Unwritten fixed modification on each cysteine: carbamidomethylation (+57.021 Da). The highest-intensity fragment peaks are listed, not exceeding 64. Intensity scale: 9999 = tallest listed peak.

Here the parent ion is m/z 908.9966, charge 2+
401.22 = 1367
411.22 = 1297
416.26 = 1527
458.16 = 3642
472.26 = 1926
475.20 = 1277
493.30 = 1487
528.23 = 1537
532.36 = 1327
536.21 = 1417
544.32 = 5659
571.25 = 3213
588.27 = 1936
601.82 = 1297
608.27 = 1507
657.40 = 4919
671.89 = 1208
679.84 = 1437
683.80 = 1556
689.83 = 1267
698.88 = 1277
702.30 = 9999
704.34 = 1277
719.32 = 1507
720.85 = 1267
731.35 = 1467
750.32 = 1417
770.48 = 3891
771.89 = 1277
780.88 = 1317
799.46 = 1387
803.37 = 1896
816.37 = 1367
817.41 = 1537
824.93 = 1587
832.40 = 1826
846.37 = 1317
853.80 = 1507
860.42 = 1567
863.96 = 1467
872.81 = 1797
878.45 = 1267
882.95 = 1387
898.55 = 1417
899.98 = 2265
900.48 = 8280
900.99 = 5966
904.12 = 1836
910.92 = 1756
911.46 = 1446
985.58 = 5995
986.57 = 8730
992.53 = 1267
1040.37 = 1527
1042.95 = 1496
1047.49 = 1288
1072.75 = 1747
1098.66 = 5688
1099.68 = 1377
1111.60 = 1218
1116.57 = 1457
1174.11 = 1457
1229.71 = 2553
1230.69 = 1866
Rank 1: QSMQLMLSQLIQQLR
Confidence: near certain, 99%
Modified residues: none; Elemental formula: C77H137N23O23S2; Precursor mass error: +4.8 ppm; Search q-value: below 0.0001; Protein's organism: Homo sapiens; Residues the ladder does not order: Q1-Q4, Q13-R15
Peaks accounted for:
416.26 → y3
544.32 → y4
657.40 → y5
770.48 → y6
898.55 → y7
985.58 → y8
493.30 → y8²⁺
1098.66 → y9
1229.71 → y10
671.89 → y11²⁺
475.20 → b4
588.27 → b5
719.32 → b6
832.40 → b7
1047.49 → b9
458.16 → b4-NH3
571.25 → b5-NH3
702.30 → b6-NH3
899.98 → precursor-H2O²⁺
900.48 → precursor-NH3²⁺

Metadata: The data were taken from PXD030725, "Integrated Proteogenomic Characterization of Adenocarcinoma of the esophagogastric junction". Taxon: Homo sapiens. Recorded for this sample: material: esophagogastric junction tissue. Digestion enzyme: trypsin. Instrument: autoflex.